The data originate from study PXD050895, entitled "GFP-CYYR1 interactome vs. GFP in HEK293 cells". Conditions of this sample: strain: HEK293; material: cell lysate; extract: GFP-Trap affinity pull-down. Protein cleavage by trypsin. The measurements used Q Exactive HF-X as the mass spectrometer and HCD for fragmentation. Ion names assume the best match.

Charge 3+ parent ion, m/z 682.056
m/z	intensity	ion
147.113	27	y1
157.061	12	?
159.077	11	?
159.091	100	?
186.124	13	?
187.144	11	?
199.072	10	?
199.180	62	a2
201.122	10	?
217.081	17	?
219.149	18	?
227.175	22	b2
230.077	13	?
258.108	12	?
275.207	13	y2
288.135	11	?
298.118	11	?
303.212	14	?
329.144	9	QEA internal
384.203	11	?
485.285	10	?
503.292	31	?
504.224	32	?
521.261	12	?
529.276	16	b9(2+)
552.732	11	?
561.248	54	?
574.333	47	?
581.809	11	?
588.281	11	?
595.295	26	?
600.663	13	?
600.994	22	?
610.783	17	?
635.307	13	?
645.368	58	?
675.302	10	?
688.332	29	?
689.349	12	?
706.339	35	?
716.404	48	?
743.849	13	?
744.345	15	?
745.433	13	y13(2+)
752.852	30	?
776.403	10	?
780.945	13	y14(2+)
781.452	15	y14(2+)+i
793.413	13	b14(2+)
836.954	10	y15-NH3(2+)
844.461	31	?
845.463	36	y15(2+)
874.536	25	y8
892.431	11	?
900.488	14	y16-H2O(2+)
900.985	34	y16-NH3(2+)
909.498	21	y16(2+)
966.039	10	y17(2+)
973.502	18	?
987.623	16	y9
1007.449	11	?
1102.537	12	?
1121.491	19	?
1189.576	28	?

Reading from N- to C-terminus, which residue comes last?
The residue is lysine (K).

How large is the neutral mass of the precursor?
(m/z − 1.00728) × 3 = 2043.146 Da.

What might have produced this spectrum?
LLQEAHDLHLSSLQLAKK (confidence 99%)
Looks chimeric with: VFHHNAWDNVEWSEEQAAAAERK (4+), giving y2 303.212, b3 384.203, y4 503.292, b4 521.261, y5 574.333, b5 635.307, y6 645.368, b6 706.339, y7 716.404, y8 844.461, y9 973.502, b8 1007.449, b9 1121.491, y11 1189.576